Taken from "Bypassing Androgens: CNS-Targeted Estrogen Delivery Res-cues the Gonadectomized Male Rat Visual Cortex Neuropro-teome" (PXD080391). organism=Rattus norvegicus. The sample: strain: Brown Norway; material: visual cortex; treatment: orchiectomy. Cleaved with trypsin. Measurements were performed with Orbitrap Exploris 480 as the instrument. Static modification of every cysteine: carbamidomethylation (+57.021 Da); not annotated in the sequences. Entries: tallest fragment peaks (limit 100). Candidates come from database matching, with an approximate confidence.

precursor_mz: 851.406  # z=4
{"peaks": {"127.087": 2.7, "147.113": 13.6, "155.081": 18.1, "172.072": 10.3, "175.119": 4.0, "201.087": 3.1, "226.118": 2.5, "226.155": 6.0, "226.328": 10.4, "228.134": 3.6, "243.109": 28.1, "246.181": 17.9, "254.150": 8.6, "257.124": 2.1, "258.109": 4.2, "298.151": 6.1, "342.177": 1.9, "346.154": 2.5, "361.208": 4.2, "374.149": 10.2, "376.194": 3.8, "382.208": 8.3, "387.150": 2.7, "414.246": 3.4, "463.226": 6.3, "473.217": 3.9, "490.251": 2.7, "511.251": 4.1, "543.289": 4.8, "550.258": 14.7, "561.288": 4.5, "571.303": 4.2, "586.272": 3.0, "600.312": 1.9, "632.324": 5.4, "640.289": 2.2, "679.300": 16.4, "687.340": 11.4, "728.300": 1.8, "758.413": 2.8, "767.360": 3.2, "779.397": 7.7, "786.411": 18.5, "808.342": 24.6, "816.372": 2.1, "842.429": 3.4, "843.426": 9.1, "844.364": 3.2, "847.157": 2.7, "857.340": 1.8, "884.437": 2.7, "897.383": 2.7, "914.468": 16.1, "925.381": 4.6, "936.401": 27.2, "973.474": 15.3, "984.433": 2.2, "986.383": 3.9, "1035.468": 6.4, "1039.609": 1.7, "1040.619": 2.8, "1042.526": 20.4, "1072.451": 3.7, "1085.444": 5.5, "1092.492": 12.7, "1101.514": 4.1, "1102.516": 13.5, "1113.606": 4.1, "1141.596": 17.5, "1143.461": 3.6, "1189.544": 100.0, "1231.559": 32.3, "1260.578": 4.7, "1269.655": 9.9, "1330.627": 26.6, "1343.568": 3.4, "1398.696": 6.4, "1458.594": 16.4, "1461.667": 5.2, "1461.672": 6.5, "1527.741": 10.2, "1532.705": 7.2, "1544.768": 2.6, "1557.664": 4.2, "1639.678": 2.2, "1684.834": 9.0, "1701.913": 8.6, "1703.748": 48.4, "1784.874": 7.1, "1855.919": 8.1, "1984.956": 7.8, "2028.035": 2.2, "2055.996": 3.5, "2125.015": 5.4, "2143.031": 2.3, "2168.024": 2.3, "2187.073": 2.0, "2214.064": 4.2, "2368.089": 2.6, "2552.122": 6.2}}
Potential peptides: {"RGTVEGSVQQVQEEKEAEASAPGVQEESSSNR": 0.99}
Modified residues: none
Calculated monoisotopic mass: 3401.5931 Da
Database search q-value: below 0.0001
Stretches of unproven order: R1-V4, K15-E16, S30-N31
Fragment ions:
mz,ion
1189.544,y11
936.401,y8
808.342,y7
1042.526,b10
786.411,b8
155.081,int PG
1141.596,b11
679.300,y6
914.468,b9
550.258,y5
1092.492,y10
687.340,b7
1527.741,b14
1269.655,b12
254.150,int PGV
382.208,int PGVQ
1855.919,b17
1984.956,b18
1784.874,b16
1035.468,y9
1398.696,b13
463.226,y4
298.151,b3-NH3
2125.015,b20-H2O
543.289,b5
1260.578,y12
571.303,b11^2
258.109,int QE
2214.064,b21
511.251,int PGVQE
1113.606,a11
175.119,y1
376.194,y3
228.134,int VQ
2055.996,b19
414.246,b4
201.087,int EA
586.272,y11-H2O^2
758.413,a8
127.087,int PG-CO
884.437,b16-NH3^2
387.150,int QEE
847.157,precursor-NH3^4
226.118,int APG
2143.031,b20
640.289,int PGVQEE
257.124,int QQ
600.312,b6
Further peaks fit a co-eluting peptide: GNAMVEEGHFAAEDVK [z=2] - y1 147.113, b2 172.072, b3 243.109, y2 246.181, y3 361.208, b4 374.149, b5 473.217, y4 490.251, y5 561.288, y6 632.324, y7 779.397, b9 925.381, y9 973.474, b10 1072.451, y10 1102.516, y11 1231.559, y12 1330.627, b13 1343.568, b14 1458.594, y13 1461.667, y14 1532.705, b15 1557.664